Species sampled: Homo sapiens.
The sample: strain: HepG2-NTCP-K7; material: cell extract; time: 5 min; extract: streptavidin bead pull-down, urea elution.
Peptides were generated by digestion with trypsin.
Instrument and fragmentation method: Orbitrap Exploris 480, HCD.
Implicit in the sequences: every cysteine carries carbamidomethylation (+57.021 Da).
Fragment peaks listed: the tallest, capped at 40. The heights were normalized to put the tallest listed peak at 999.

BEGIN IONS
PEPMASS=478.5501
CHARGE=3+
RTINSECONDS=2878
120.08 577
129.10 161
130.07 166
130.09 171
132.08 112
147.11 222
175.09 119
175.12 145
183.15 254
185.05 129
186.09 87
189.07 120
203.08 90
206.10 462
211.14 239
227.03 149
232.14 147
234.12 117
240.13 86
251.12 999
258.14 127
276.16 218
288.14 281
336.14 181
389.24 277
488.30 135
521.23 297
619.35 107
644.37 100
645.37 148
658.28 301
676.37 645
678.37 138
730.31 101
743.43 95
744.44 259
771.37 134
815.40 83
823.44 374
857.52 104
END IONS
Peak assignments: y1 175.12; y3 521.23; y4 658.28; y5 771.37; Imm-F 120.08
Peptide call: DNTANFLHWCR, high, 90%
Mods: only the fixed ones; Elemental formula: C62H88N20O18S; Precursor error: -1.5 ppm; Bond coverage: 4 of 10; From protein: GAS2-like protein 3 (GAS2L3, Q86XJ1); Protein positions: 123-133; Protein's organism: Homo sapiens; Precursor neutral mass: 1432.628 Da; Residues whose order the peaks leave open: D1-F6, W9-C10
Probably mixed in: MFGMVLEK [z=2] - y1 147.11; y2 276.16; b3 336.14; y3 389.24; y4 488.30; y5 619.35; y6 676.37; y7 823.44